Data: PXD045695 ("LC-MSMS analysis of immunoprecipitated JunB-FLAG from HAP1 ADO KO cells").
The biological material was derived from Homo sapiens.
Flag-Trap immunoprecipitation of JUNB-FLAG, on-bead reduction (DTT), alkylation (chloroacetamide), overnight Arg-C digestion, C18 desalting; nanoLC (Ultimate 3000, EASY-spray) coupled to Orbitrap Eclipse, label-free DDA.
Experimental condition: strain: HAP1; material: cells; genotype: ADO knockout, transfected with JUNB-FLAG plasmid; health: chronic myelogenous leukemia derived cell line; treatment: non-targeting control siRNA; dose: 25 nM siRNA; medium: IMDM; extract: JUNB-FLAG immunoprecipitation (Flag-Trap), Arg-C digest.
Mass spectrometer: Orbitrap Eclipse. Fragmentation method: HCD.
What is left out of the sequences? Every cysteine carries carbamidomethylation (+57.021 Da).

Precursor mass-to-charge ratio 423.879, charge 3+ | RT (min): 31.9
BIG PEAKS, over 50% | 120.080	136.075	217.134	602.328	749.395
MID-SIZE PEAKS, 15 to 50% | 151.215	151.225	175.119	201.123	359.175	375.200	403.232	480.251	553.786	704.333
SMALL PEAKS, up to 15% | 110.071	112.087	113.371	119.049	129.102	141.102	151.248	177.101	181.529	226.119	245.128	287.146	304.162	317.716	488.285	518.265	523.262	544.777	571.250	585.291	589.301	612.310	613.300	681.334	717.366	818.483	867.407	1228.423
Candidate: YFRVDADVER
ID confidence: 0.99
Runners-up: none found
PTMs: none
Chemical formula: C56H84N16O18
Calculated monoisotopic mass: 1268.6149 Da
Matched intensity: 37%
Bond coverage: 8 of 9
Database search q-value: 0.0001
Measured neutral mass: 1268.615 Da
Residues the ladder does not order: R3-V4
Peak identities: imm F 120.08; imm Y 136.08; y9^2+ 553.79; y1 175.12; y3 403.23; y6 704.33; y8^2+ 480.25; y4 518.27; b5 681.33; y5 589.30; b7 867.41; y2 304.16; y9-H2O^2+ 544.78; imm R-NH3 112.09